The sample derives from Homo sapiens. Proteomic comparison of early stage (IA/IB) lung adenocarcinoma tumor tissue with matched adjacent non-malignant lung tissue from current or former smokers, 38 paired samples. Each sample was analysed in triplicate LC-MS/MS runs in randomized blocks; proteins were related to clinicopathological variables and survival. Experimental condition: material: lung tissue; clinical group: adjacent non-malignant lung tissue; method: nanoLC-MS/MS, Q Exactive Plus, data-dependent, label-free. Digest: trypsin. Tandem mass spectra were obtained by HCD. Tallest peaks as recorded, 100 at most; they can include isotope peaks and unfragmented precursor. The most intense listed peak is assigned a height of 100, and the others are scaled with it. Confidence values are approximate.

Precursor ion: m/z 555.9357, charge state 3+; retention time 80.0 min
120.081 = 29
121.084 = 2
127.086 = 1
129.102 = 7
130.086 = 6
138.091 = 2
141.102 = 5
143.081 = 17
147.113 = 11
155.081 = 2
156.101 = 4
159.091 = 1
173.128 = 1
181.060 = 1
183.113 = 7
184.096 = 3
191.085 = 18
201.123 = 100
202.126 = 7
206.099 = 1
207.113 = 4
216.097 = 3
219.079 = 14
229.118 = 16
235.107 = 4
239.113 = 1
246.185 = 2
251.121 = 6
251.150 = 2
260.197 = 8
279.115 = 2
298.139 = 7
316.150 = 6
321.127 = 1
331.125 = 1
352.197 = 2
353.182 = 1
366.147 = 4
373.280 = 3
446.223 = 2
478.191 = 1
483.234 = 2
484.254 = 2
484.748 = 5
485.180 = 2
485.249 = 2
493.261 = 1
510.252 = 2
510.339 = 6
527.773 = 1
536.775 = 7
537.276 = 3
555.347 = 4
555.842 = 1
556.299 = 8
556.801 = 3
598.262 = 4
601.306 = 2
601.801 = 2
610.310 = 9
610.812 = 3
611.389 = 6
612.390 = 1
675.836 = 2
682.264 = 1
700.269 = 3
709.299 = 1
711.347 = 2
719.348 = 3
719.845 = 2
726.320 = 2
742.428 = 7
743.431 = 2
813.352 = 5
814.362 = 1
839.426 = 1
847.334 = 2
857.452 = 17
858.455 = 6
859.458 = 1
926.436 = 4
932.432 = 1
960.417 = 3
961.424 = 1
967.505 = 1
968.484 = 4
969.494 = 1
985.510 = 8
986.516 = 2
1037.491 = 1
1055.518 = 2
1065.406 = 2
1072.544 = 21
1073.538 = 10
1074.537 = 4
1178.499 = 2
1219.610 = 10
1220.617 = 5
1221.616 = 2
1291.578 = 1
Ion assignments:
- y1, 147.113
- y2, 260.197
- y3, 373.280
- y4, 510.339
- y5, 611.389
- y6, 742.428
- y7, 857.452
- y8, 985.510
- y8++, 493.261
- y9, 1072.544
- y9++, 536.775
- y10, 1219.610
- y10++, 610.310
- y11++, 675.836
- y12++, 719.348
- b2, 229.118
- b3, 316.150
- y1-H2O, 129.102
- y1-NH3, 130.086
- y8-H2O, 967.505
- y8-NH3, 968.484
- y8-H2O++, 484.254
- y8-NH3++, 484.748
- y9-NH3, 1055.518
- y9-H2O++, 527.773
- y10-H2O++, 601.306
- y10-NH3++, 601.801
- b3-H2O, 298.139
- a2, 201.123
- int(SM-CO), 191.085
- int(FS-CO), 207.113
- int(SQ), 216.097
- int(SM), 219.079
- int(FS), 235.107
- int(TH), 239.113
- int(MF-CO), 251.121
- int(HI), 251.150
- int(MF), 279.115
- int(SQN(deam)), 331.125
- int(THI), 352.197
- int(SMF), 366.147
- int(FSQN(deam)), 478.191
- int(MTHI), 483.234
- int(N(deam)MTH), 485.180
- Imm-F, 120.081
- Imm-F isotope, 121.084
- a2 isotope, 202.126
- y8-NH3++ isotope, 485.249
- y9++ isotope, 537.276
- y10++ isotope, 610.812
- y5 isotope, 612.390
- y12++ isotope, 719.845
- y6 isotope, 743.431
- y7 isotope, 858.455
- y7 2nd isotope, 859.458
- y8-NH3 isotope, 969.494
- y8 isotope, 986.516
- y9 isotope, 1073.538
- y9 2nd isotope, 1074.537
- y10 isotope, 1220.617
- y10 2nd isotope, 1221.616
Candidate sequences:
* DLSMFSQN(deam)MTHIIK (prob. 98%)
Modifications: deamidation on N8
Elemental formula: C72H116N18O23S2
Calculated monoisotopic mass: 1664.7902 Da
Precursor error: -3.0 ppm
Organism: Homo sapiens
Precursor neutral mass: 1664.785 Da